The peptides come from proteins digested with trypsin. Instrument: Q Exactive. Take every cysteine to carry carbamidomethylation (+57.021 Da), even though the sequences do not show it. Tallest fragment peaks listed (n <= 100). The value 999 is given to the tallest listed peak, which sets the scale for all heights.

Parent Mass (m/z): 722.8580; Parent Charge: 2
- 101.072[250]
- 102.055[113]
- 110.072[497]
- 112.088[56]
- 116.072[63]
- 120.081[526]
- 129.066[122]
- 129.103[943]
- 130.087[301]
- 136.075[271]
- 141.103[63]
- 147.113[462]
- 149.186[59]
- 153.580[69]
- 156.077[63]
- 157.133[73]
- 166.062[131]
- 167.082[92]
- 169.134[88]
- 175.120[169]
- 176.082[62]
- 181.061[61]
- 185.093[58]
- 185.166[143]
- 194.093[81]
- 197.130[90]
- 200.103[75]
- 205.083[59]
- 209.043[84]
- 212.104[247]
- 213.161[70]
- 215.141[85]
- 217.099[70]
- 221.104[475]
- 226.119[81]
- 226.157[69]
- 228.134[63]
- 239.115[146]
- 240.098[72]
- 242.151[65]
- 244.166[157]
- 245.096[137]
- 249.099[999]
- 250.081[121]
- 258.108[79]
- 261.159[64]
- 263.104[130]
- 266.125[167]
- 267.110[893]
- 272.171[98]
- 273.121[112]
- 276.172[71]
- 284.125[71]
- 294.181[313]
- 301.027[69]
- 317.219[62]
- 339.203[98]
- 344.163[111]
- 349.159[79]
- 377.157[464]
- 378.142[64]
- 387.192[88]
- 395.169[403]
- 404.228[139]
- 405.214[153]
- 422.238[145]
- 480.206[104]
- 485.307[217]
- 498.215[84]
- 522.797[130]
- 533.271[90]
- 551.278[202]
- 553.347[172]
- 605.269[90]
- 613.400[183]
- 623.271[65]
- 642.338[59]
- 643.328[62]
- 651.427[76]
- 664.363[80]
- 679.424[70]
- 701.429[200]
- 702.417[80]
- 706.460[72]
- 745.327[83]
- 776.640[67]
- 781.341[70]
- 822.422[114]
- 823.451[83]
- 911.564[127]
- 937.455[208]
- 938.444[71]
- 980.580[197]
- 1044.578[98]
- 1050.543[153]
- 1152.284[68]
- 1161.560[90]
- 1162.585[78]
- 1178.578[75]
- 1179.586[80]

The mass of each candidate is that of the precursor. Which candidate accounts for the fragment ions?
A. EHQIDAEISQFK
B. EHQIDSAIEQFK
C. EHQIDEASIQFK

B - EHQIDSAIEQFK. b and y ions with a match: 9 for A, 12 for B and 9 for C.

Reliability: 99%
Ions assigned: 147.113 is y1, 294.181 is y2, 422.238 is y3, 551.278 is y4, 664.363 is y5, 822.422 is y7, 937.455 is y8, 1050.543 is y9, 267.110 is b2, 395.169 is b3, 623.271 is b5, 781.341 is b7, 129.103 is y1-H2O, 130.087 is y1-NH3, 404.228 is y3-H2O, 405.214 is y3-NH3, 533.271 is y4-H2O, 1161.560 is y10-NH3, 249.099 is b2-H2O, 377.157 is b3-H2O, 378.142 is b3-NH3, 605.269 is b5-H2O, 102.055 is a1, 239.115 is a2, 240.098 is int EQ-H2O, 242.151 is int QI, 258.108 is int EQ, 266.125 is int HQ, 101.072 is Imm-Q, 110.072 is Imm-H, 120.081 is Imm-F